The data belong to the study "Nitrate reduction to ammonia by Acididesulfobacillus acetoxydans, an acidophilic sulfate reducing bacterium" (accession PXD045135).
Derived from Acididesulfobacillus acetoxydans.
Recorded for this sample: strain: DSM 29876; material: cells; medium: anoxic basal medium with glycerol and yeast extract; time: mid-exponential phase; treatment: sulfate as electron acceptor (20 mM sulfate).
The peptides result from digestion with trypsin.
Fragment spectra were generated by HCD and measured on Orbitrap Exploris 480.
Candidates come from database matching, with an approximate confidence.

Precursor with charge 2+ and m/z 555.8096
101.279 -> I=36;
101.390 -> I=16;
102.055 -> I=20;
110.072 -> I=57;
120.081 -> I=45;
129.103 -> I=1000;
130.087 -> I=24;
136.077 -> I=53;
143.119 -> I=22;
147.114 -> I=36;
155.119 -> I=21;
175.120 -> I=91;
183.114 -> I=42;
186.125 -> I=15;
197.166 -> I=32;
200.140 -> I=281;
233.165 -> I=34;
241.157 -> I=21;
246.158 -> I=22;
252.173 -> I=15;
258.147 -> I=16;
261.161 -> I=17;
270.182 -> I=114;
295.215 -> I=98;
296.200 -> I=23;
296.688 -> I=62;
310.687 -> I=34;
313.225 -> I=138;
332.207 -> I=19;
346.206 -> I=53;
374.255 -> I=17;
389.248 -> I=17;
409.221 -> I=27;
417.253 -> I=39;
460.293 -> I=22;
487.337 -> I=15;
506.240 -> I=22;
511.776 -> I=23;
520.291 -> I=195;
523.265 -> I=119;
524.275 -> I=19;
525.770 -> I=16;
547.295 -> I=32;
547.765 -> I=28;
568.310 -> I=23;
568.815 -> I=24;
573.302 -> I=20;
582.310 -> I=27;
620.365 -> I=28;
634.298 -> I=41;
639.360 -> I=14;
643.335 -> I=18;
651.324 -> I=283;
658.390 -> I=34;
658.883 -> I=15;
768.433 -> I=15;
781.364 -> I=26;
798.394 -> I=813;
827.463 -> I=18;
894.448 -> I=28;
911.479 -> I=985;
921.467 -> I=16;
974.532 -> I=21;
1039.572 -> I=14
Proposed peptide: AKLFQNYAR, probability 99%
Chemical formula: C51H79N15O13; Calculated mass: 1109.5982 Da; Error: +5.8 ppm; Share of listed intensity explained: 63%; Bonds covered: 8 of 8; Species: Acididesulfobacillus acetoxydans; Neutral mass: 1109.605 Da; Order not shown by the fragments: none
Fragment annotation:
- imm. F, 120.08
- imm. Y, 136.08
- y1, 175.12
- b2-NH3, 183.11
- b2, 200.14
- int(LF-CO), 233.17
- y2, 246.16
- int(LF), 261.16
- b3-H2O, 295.22
- b3-NH3, 296.20
- b3, 313.23
- y3, 409.22
- b4, 460.29
- y4-NH3, 506.24
- y8-NH3²⁺, 511.78
- y8²⁺, 520.29
- y4, 523.27
- precursor-NH3²⁺, 547.30
- y5-NH3, 634.30
- y5, 651.32
- y6-NH3, 781.36
- y6, 798.39
- y7-NH3, 894.45
- y7, 911.48
- y8, 1039.57